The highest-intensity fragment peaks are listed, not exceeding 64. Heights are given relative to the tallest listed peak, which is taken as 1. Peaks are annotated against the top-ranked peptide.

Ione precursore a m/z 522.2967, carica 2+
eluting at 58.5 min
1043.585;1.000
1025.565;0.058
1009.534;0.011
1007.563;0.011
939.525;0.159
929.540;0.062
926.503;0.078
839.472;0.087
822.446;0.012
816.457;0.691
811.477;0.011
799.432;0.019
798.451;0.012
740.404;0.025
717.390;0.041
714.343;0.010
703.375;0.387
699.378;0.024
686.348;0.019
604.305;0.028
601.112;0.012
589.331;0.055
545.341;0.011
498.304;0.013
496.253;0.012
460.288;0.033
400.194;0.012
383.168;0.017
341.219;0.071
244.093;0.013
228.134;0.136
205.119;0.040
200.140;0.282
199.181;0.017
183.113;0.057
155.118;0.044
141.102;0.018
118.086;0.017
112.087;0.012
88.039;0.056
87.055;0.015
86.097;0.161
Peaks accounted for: y1 +V = 118.086 | y2 +S = 205.119 | y4 +RV = 460.288 | y5 +E = 589.331 | y6 +N = 703.375 | y7 +L = 816.457 | y8 +L = 929.540 | b2 +NL = 228.134 | b3 +L = 341.219 | b6 +NER = 740.404 | b7 +V = 839.472 | b8 +S = 926.503 | y6-NH3 = 686.348 | y7-H2O = 798.451 | y7-NH3 = 799.432 | b7-NH3 = 822.446 | a1 = 87.055 | a2 = 200.140 | a7 = 811.477 | precursor = 1043.585 | int NE = 244.093 | int NER = 400.194 | imm. L/I = 86.097 | imm. R-NH3 = 112.087
Call: NLLNERVSV 0.99
PTMs: none
Chemical formula: C44H78N14O15
Error: +1.7 ppm
Matched intensity: 84%
Bond coverage: 8 of 8
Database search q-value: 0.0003
Organism: Homo sapiens
Precursor neutral mass: 1042.579 Da

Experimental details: The sample comes from Homo sapiens. The sample: run type: fraction series; strain: SK-N-MC expressing HLA-A*02:01; material: cells; health: Ewing sarcoma; treatment: untreated; extract: HLA class I peptides (bb7.2 immunoprecipitation); fraction: 1. Prep note: protease digestion skipped. Instrument = Orbitrap Fusion.